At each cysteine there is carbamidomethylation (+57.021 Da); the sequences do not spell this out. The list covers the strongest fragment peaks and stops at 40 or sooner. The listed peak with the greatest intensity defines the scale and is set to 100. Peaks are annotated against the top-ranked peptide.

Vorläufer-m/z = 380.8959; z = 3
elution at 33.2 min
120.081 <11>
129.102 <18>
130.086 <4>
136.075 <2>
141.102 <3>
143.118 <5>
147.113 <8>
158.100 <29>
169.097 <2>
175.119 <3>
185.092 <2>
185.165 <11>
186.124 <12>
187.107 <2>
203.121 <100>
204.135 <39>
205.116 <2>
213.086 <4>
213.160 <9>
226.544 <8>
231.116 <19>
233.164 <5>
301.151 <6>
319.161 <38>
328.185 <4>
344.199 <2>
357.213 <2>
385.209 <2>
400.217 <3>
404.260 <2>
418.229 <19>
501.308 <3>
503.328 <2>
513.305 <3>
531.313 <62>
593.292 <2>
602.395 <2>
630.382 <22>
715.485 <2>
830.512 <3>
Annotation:
175.119 y1
186.124 a2
404.260 y3
503.328 y4
602.395 y5
715.485 y6
830.512 y7
Candidate peptides:
1. NVPDIVVTKR - high
Modifications: none; Calculated mass: 1139.6663 Da; Bond coverage: 6 of 9; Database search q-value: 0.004; From protein: Family 31 glycosyl hydrolase, alpha-glucosidase (Ferpe_1231, H9UCS6); Location: 502-511; Organism: Fervidobacterium pennivorans; Observed mass: 1139.666 Da; Residues whose order the peaks leave open: N1-P3, T8-K9
Probably mixed in: MVLVDGK [z=2] - y1 147.113, y2 204.135, b2 231.116, y3 319.161, b3 344.199, y4 418.229, y5 531.313, y6 630.382

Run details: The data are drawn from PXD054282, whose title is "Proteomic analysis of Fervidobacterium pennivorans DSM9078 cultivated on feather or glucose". Sample: Fervidobacterium pennivorans DSM 9078. Sample details: strain: DSM 9078; genome: CP003260. The proteins were cleaved with trypsin. Data were collected on Orbitrap Exploris 480.